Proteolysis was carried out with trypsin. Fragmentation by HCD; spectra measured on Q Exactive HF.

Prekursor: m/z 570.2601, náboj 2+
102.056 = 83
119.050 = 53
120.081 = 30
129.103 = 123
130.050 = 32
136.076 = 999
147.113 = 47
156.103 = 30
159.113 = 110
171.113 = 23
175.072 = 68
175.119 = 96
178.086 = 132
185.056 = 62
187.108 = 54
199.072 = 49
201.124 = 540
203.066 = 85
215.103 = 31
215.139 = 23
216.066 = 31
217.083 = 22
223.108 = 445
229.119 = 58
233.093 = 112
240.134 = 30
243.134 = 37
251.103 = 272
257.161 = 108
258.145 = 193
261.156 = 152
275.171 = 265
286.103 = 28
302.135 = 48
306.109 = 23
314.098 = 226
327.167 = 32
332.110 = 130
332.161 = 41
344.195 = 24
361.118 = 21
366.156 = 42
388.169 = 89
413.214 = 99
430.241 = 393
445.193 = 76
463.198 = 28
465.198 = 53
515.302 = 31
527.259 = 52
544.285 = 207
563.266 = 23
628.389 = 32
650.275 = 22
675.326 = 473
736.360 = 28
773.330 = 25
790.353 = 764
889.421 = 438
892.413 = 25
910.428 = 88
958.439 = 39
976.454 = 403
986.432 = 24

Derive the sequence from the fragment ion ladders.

The precursor, m/z 570.2601 with charge state 2+, has neutral mass 1138.506 Da.

y-ion series, C-terminus onward, starting at 19.018 (water plus a proton):
y1 175.119: +156.101 = R
y(n) 430.241: +255.122 = an unresolved gap
y(n) 544.285: +114.044 = N
y(n) 675.326: +131.041 = M
y(n) 790.353: +115.027 = D
y(n) 889.421: +99.068 = V
y(n) 976.454: +87.033 = S
Remainder from the last y ion to MH+: 163.06 = Y

b ladder (N-terminus first), start = proton (1.007):
b2 251.103: +250.096 = possibly S + Y
b4 465.198: +214.095 = possibly D + V

The steps fix YSVDMN{255.122}R, where a mass stands for residues that they leave open.

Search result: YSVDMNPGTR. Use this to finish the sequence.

PGT weighs 255.122, for the gap of 255.122.
Its calculated mass is 1138.508 Da, and the precursor gives 1138.506.

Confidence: 99%
Matched peaks:
mz,ion
136.076,immonium Y
790.353,y7
675.326,y6
223.108,a2
889.421,y8
976.454,y9
430.241,y4
251.103,b2
544.285,y5
233.093,b2-H2O
159.113,internal SV-CO
413.214,y4-NH3
175.119,y1
187.108,internal SV
465.198,b4
527.259,y5-NH3
302.135,internal SVD
332.161,b3-H2O
958.439,y9-H2O
215.103,internal VD
773.330,y7-NH3
361.118,internal DMN